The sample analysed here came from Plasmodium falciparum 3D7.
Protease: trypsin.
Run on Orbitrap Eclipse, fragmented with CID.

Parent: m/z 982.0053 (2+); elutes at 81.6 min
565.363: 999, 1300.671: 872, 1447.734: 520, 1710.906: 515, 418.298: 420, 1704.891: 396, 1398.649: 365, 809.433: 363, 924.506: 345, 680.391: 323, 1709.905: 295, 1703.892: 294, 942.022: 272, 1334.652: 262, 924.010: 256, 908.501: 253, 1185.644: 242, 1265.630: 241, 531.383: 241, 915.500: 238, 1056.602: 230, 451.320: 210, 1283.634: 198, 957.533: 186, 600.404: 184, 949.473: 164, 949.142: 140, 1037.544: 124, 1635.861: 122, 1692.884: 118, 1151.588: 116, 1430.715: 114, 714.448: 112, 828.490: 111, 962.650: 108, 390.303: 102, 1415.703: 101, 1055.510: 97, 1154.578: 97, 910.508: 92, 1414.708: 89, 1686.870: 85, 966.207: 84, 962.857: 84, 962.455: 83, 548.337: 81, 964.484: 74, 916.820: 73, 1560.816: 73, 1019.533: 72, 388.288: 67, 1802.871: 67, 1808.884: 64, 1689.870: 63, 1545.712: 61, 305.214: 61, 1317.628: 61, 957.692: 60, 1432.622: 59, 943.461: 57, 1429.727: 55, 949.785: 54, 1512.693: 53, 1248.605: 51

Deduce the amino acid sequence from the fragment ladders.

The precursor sits at m/z 982.0053 with charge 2+, so the neutral mass is 1961.996 Da.

Beginning at water plus a proton (19.018), read the y ions from the C-terminus:
y1 451.320: +432.302 = K(+304.21)
y2 565.363: +114.043 = N
y3 680.391: +115.028 = D
y4 809.433: +129.042 = E
y5 908.501: +99.068 = V
y6 1037.544: +129.043 = E
y7 1151.588: +114.044 = N
y8 1265.630: +114.042 = N
y9 1432.622: +166.992 = S(+79.97)
y10 1545.712: +113.090 = L/I
Taking the last y ion from MH+ leaves 417.29 = L/I with the terminal +304.21

Here is the b series, read from the N-terminus and starting from a proton (1.007):
b1 418.298: +417.291 = L/I with the terminal +304.21
b2 531.383: +113.085 = L/I
b? 1055.510: +524.127 = residues not identified by this step
b? 1154.578: +99.068 = V
b? 1398.649: +244.071 = possibly D + E, or M(+15.99) + P
b? 1512.693: +114.044 = N
Final b -> MH+ less water: 432.30 = K(+304.21)

Peptide: (tmtpro)-LLS(ph)NNEVEDNK(tmtpro) | calculated mass: 1961.996 Da. The steps do not tell L from I, so the letters chosen there are not shown by the ladders.

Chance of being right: 0.99
Ions assigned: 305.214 whole tag; 390.303 a1; 418.298 b1; 451.320 y1; 531.383 b2; 548.337 y2-17; 565.363 y2; 600.404 b3-98; 680.391 y3; 714.448 b4-98; 809.433 y4; 828.490 b5-98; 908.501 y5; 957.533 b6-98; 1019.533 y6-18; 1037.544 y6; 1055.510 b6; 1056.602 b7-98; 1151.588 y7; 1154.578 b7; 1185.644 b8-98; 1248.605 y8-17; 1265.630 y8; 1300.671 b9-98; 1334.652 y9-98; 1398.649 b9; 1414.708 b10-98; 1415.703 b10-98 13C; 1432.622 y9; 1447.734 y10-98; 1512.693 b10; 1545.712 y10